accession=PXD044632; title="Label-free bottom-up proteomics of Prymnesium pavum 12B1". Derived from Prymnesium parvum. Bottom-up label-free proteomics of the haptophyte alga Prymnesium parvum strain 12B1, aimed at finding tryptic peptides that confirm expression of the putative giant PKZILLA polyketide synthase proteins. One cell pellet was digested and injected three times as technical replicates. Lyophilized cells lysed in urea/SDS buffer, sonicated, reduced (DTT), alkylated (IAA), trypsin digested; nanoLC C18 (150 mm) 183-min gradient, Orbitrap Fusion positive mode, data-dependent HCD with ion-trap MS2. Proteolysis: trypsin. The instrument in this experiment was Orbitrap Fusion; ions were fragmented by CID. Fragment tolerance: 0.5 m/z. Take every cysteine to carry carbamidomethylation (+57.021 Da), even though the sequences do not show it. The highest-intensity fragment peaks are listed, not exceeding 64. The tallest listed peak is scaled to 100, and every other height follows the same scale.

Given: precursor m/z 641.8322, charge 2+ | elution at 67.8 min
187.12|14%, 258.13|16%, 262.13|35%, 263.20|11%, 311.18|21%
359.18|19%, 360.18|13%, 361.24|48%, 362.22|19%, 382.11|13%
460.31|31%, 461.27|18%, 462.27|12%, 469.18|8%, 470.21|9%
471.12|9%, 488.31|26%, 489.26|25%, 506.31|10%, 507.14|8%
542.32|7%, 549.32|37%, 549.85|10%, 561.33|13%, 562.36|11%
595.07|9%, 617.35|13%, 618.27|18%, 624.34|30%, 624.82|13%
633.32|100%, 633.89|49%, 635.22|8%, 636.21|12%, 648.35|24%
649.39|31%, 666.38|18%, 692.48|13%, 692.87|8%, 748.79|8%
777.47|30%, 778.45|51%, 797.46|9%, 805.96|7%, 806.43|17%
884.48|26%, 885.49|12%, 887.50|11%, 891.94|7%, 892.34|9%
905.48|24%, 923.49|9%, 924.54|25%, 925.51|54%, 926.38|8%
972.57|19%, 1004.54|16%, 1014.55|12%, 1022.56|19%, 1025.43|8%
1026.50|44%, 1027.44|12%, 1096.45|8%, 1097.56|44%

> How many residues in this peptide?
12 amino acid residues.

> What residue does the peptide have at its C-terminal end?
Arginine, written R.

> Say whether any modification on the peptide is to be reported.
Modifications to report: none.

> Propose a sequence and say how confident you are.
1. SVATFESTVVSR, 99%

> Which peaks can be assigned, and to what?
262.13 -> y2, 361.24 -> y3, 460.31 -> y4, 561.33 -> y5, 648.35 -> y6, 777.47 -> y7, 924.54 -> y8, 1025.43 -> y9, 1096.45 -> y10, 187.12 -> b2, 258.13 -> b3, 359.18 -> b4, 506.31 -> b5, 635.22 -> b6, 488.31 -> b5-H2O, 617.35 -> b6-H2O, 633.32 -> p-H2O++